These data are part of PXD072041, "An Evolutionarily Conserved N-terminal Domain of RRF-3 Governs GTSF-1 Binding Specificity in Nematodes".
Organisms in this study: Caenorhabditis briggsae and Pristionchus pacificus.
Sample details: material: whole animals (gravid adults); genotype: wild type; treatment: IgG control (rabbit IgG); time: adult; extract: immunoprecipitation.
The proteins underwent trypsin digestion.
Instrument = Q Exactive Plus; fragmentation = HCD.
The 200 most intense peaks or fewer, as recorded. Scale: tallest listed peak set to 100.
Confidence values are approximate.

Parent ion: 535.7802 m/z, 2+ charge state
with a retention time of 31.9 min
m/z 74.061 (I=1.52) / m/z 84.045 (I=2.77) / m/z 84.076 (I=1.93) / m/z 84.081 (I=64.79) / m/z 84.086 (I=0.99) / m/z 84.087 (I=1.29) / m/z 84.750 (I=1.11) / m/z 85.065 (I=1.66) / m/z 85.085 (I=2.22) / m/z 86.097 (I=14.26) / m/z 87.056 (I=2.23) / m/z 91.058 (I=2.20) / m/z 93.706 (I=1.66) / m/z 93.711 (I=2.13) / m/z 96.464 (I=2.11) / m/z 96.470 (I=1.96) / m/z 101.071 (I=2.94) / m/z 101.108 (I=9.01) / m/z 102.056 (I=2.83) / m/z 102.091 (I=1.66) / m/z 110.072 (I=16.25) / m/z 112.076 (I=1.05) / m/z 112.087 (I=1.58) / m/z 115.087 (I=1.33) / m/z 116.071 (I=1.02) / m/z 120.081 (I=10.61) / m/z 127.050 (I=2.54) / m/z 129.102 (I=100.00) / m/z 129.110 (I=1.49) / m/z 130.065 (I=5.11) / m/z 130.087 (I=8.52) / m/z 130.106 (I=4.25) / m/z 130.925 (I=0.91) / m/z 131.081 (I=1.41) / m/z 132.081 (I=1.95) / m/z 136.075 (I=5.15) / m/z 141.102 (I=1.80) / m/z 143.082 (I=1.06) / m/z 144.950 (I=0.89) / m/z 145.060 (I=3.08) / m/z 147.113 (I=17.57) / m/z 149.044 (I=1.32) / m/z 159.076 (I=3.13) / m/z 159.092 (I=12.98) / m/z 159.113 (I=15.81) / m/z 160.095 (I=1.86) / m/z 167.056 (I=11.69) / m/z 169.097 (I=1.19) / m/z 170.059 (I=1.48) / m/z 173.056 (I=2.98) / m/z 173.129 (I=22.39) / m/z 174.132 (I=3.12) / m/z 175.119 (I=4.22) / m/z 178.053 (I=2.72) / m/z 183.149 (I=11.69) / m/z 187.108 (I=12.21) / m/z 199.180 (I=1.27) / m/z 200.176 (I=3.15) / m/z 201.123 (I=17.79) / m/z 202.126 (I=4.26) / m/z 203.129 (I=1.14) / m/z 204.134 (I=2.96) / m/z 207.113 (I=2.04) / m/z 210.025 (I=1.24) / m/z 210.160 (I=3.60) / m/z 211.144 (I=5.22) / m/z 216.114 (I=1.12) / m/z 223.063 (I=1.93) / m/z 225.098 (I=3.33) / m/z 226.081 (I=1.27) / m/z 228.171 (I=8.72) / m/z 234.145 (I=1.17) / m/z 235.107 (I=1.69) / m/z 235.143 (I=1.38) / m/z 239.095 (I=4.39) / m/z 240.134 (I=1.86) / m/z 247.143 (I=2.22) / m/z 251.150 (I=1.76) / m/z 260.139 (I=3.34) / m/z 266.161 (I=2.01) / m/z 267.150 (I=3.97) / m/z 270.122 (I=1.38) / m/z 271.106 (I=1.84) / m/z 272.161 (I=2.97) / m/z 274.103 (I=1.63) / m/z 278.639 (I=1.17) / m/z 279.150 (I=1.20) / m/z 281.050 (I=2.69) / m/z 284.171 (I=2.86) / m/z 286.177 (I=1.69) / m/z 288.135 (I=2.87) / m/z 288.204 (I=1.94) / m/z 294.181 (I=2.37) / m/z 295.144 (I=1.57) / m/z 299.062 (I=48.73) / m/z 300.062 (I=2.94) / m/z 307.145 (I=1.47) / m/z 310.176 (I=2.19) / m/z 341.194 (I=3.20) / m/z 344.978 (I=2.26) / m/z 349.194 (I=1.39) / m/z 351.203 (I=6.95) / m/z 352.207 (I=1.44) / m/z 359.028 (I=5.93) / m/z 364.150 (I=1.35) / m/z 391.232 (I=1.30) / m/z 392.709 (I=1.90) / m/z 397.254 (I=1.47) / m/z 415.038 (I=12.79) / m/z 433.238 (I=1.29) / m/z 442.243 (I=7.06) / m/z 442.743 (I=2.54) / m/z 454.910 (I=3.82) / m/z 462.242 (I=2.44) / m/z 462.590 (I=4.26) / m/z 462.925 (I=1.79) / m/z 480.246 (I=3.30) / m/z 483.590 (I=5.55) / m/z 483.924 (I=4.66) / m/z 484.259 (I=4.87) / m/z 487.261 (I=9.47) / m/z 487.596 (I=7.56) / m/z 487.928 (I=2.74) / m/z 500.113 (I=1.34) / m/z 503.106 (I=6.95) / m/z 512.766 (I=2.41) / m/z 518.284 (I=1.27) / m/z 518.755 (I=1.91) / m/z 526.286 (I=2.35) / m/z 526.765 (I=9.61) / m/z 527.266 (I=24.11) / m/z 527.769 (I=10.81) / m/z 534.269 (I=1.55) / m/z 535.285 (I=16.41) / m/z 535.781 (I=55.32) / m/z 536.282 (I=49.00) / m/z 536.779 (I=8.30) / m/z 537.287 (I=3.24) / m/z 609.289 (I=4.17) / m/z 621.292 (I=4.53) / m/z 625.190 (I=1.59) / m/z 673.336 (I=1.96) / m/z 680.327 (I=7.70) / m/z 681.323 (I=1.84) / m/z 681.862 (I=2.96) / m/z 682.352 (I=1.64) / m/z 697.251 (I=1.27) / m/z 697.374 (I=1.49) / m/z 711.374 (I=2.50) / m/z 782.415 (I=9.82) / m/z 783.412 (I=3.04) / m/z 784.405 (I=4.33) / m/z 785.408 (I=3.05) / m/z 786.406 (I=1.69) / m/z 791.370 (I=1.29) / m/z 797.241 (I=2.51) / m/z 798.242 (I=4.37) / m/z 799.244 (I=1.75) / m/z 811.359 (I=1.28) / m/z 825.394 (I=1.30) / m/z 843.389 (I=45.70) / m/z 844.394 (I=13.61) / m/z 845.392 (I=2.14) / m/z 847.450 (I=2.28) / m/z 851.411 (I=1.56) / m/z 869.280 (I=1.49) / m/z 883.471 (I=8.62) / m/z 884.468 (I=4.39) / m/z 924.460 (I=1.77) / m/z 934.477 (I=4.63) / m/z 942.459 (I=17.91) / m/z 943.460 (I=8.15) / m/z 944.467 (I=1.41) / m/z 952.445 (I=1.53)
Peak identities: 147.113 y1; 294.181 y2; 351.203 y3; 480.246 y4; 609.289 y5; 680.327 y6; 843.389 y7; 942.459 y8; 228.171 b2; 391.232 b3; 129.102 y1-18; 130.087 y1-17; 210.160 b2-18; 211.144 b2-17; 101.108 a1; 200.176 a2; 527.266 precursor-17^2; 535.781 precursor^2; 364.150 int(YAE); 84.045 imm E-18; 84.081 imm K-17; 102.056 imm E; 120.081 imm F; 136.075 imm Y; 352.207 y3 M+1; 527.769 precursor-17^2 M+1; 536.282 precursor^2 M+1; 536.779 precursor^2 M+2; 844.394 y7 M+1; 845.392 y7 M+2; 943.460 y8 M+1; 944.467 y8 M+2
Best match: KVYAEEGFK
Assignment confidence: 99%
Elemental formula: C50H75N11O15
Theoretical neutral mass: 1069.5444 Da
Error: +1.3 ppm
Explained intensity: 48%
From protein: HLH domain-containing protein (WBGene00278326, A0A2A6BZC3)
Measured neutral mass: 1069.546 Da
Order not shown by the fragments: none